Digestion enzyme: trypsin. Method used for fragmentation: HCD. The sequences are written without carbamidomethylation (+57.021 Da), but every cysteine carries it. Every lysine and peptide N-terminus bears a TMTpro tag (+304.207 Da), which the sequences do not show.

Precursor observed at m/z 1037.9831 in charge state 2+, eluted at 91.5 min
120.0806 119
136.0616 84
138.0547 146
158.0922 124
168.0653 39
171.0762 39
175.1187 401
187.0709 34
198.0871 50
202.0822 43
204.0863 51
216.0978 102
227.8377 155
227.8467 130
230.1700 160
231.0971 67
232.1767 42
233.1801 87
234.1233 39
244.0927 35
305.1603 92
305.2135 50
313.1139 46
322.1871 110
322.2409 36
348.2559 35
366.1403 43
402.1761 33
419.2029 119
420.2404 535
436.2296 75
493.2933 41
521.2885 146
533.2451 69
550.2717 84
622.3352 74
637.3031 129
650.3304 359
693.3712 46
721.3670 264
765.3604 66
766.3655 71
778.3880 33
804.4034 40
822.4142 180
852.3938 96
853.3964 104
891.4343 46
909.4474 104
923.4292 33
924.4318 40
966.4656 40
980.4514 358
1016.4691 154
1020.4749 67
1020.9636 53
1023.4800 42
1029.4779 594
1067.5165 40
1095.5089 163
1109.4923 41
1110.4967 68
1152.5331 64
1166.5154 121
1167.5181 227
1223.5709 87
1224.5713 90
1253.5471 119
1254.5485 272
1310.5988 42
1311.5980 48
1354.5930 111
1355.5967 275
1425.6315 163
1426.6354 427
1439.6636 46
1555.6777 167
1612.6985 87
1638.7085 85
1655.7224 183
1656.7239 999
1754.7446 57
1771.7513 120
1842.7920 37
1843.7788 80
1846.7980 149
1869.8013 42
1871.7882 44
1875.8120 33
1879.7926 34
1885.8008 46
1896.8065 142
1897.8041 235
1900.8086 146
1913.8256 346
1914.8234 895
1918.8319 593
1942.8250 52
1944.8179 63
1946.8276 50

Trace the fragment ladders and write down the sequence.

For precursor m/z 1037.9831 and charge 2+: neutral mass 2073.952 Da.

y series | from C-terminus | start H2O + H+ (19.018):
y1 175.1187: +156.1009 = R
y2 322.1871: +147.0684 = F
y3 436.2296: +114.0425 = N
y4 550.2717: +114.0421 = N
y5 637.3031: +87.0314 = S
y6 765.3604: +128.0573 = Q
y7 852.3938: +87.0334 = S
y8 923.4292: +71.0354 = A
y9 980.4514: +57.0222 = G
y10 1109.4923: +129.0409 = E
y11 1166.5154: +57.0231 = G
y12 1253.5471: +87.0317 = S
y13 1354.5930: +101.0459 = T
y14 1425.6315: +71.0385 = A
y16 1655.7224: +230.0909 = a gap that may be E + T, or M + V (this step gives no order)
How far from the last y ion to MH+? 419.24 = D with the terminal +304.21

From the N-terminus, the b series, with one proton (1.007) as its origin:
b1 420.2404: +419.2331 = D with the terminal +304.21
b2 521.2885: +101.0481 = T
b3 650.3304: +129.0419 = E
b4 721.3670: +71.0366 = A
b5 822.4142: +101.0472 = T
b6 909.4474: +87.0332 = S
b7 966.4656: +57.0182 = G
b8 1095.5089: +129.0433 = E
b9 1152.5331: +57.0242 = G
b10 1223.5709: +71.0378 = A
b11 1310.5988: +87.0279 = S

Peptide matched to the spectrum: DTEATSGEGASQSNNFR, computed mass 2073.952 Da.

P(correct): 99%
Marked peaks: 420.2404 b1+, 175.1187 y1+, 650.3304 b3+, 980.4514 y9+, 721.3670 b4+, 1655.7224 y16+, 822.4142 b5+, 1425.6315 y14+, 1095.5089 b8+, 521.2885 b2+, 637.3031 y5+, 158.0922 y1-NH3+, 1166.5154 y11+, 419.2029 y3-NH3+, 1253.5471 y12+, 120.0806 imm(F), 1354.5930 y13+, 322.1871 y2+, 909.4474 b6+, 853.3964 y7+ 13C, 216.0978 int. SQ, 852.3938 y7+, 305.1603 y2-NH3+, 1224.5713 b10+ 13C, 1223.5709 b10+, 1638.7085 y16-NH3+, 550.2717 y4+, 436.2296 y3+, 622.3352 a3+, 533.2451 y4-NH3+, 231.0971 int. TE, 765.3604 y6+, 1152.5331 b9+, 305.2135 tag ion, 198.0871 int. SQ-H2O, 1311.5980 b11+ 13C, 693.3712 a4+, 891.4343 b6-H2O+, 202.0822 int. SN, 1310.5988 b11+, 493.2933 a2+, 1109.4923 y10+, 966.4656 b7+, 1067.5165 a8+, 804.4034 b5-H2O+, 244.0927 int. GEG, 187.0709 int. GE, 923.4292 y8+